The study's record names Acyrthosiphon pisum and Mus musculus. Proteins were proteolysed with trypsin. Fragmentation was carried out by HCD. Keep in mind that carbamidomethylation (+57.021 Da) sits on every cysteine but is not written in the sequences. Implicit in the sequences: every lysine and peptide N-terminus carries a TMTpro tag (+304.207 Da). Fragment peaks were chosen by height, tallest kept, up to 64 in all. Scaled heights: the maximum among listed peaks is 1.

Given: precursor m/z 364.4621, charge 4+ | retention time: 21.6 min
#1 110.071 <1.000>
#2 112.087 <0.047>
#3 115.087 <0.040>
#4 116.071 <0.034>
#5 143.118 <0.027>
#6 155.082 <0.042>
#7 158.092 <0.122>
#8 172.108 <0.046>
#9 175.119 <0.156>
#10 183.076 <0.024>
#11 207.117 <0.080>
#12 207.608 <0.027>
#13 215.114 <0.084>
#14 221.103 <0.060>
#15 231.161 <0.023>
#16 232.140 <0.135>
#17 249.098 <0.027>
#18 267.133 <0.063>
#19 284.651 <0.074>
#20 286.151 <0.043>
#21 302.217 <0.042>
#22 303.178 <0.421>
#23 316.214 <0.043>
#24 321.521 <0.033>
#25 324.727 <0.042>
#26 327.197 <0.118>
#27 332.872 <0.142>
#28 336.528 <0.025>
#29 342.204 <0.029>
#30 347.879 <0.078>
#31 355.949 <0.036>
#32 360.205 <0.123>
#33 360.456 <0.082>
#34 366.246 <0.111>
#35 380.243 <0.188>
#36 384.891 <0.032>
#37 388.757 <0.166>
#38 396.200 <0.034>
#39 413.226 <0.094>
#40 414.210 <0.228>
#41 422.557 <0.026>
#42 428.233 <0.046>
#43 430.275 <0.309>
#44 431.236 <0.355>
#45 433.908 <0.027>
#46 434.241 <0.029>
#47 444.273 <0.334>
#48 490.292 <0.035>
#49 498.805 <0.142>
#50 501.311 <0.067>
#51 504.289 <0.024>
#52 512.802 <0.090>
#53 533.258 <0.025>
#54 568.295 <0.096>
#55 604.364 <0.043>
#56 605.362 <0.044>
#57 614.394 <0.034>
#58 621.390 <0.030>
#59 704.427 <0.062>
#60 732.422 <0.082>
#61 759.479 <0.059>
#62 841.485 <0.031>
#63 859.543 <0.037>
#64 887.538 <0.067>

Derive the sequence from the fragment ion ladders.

Precursor (4+) at m/z 364.4621: neutral mass 1453.819 Da.

y series | from C-terminus | start H2O + H+ (19.018):
y1 175.119: +156.101 = R
y2 232.140: +57.021 = G
y3 303.178: +71.038 = A
y4 431.236: +128.058 = Q
y5 568.295: +137.059 = H
Spacing between the final y ion and MH+: 886.53 = residues not identified by this step

b series from the N-terminal end, starting value H+ (1.007):
b 759.479: +758.472 = residues not identified by this step
b 887.538: +128.059 = Q

These singly charged ions give only part of the sequence: <gap 758.472>QHQAGR.

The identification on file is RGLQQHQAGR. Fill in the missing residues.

758.472 Da is (+304.21)-RGLQ, whose residues add up to 758.472.
Calculated mass 1453.819 Da; observed 1453.819 Da.

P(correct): 99%
Peaks accounted for: Imm-H 110.07, Imm-R-17 112.09, y(1)-17 158.09, y(1) 175.12, y(4)-17(2+) 207.61, y(2)-17 215.11, b(1)(2+) 231.16, y(2) 232.14, y(5)(2+) 284.65, y(3)-17 286.15, y(3) 303.18, b(3)(2+) 316.21, b(6)(3+) 342.20, p-17(4+) 360.21, p-17(4+) iso1 360.46, b(4)(2+) 380.24, b(7)(3+) 384.89, y(4)-18 413.23, y(4)-17 414.21, y(4) 431.24, b(5)(2+) 444.27, b(2)-17 501.31, b(6)-17(2+) 504.29, b(6)(2+) 512.80, y(5) 568.30, b(3)-17 614.39, b(4) 759.48, a(5) 859.54, b(5) 887.54